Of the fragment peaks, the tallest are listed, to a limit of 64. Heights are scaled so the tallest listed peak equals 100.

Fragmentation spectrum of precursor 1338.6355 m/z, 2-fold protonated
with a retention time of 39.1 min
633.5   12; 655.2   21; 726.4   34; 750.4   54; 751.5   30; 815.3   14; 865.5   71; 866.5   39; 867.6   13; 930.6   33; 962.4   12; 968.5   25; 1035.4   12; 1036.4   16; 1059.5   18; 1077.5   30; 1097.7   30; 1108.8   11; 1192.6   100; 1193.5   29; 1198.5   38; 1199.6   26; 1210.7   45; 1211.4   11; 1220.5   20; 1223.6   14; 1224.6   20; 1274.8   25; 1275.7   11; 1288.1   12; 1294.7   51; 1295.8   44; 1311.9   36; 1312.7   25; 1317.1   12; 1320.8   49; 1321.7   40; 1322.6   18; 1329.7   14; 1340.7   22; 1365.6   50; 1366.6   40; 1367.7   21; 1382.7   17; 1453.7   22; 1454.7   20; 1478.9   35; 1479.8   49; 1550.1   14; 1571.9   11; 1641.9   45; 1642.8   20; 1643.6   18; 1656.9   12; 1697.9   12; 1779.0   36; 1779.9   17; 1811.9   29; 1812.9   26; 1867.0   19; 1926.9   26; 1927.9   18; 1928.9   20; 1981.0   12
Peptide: THSQVSGNSHYLAANEDDALEYVR
Conf.: 0.90
Could also be: n/a
Elemental formula: C113H170N34O42; Mass error: +13.2 ppm; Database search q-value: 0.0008; From protein: Methylmalonyl-CoA carboxyltransferase (L860_02250, A0A9X5LUY7); Location: 223-246; Precursor neutral mass: 2675.256 Da; Stretches of unproven order: H2-S9, N15-D17, A19-R24
Peaks accounted for:
y6: 750.4
y6+i: 751.5
y7: 865.5
y7+i: 866.5
b10: 1035.4
b11: 1198.5
b11+i: 1199.6
y10: 1223.6
y23^2: 1288.1
y11: 1294.7
y11+i: 1295.8
b12: 1311.9
b12+i: 1312.7
p-18^2: 1329.7
y12: 1365.6
y12+i: 1366.6
b13: 1382.7
b14: 1453.7
b14+i: 1454.7
y13: 1478.9
y14: 1641.9
y14+i: 1642.8
y15: 1779.0
y15+i: 1779.9
b17: 1811.9
b17+i: 1812.9
b18: 1926.9
b18+i: 1927.9
b19-17: 1981.0

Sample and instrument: Sample from Cutibacterium granulosum DSM 20700. Proteins were proteolysed with trypsin. Spectra from Orbitrap Fusion Lumos, fragmentation method CID. Fragments were measured at unit resolution, so match them within 0.5 m/z.